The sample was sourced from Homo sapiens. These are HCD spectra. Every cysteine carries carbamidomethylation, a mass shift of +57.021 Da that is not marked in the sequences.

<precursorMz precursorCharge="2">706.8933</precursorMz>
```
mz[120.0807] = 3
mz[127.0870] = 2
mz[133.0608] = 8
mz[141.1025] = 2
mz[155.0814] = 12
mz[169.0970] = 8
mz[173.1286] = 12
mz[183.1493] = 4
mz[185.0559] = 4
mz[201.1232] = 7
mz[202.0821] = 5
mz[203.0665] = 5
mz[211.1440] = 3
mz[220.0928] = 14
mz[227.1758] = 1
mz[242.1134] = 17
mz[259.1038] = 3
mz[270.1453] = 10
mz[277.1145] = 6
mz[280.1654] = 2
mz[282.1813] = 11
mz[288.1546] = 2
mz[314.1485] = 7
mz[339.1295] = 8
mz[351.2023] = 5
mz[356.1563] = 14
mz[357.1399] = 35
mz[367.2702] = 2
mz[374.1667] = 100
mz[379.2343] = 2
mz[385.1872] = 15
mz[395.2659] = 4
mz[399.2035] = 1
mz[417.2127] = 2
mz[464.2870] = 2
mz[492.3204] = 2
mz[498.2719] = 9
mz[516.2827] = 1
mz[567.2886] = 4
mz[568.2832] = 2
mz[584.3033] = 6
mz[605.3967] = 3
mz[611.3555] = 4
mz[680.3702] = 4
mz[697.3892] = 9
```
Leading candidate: SISFPALLPIPGSN [99%]
Modified residues: none; Molecular formula: C66H105N15O19; Calculated mass: 1411.7711 Da; Cleavages seen: 8 of 13; Species: Homo sapiens; Measured neutral mass: 1411.772 Da
Identified fragments:
imm F	120.0807
internal PG-CO	127.0870
y1	133.0608
internal PA-CO	141.1025
internal PG	155.0814
internal PA	169.0970
a2	173.1286
internal LP-CO	183.1493
b2	201.1232
y2-H2O	202.0821
y2-NH3	203.0665
internal LP	211.1440
y2	220.0928
internal LL	227.1758
internal PGS	242.1134
y3-H2O	259.1038
b3-H2O	270.1453
y3	277.1145
internal PAL	282.1813
b3	288.1546
y4-H2O	356.1563
y4-NH3	357.1399
y4	374.1667
internal PALL	395.2659
b4-H2O	417.2127
internal PALLP	492.3204
y6	584.3033
y7	697.3892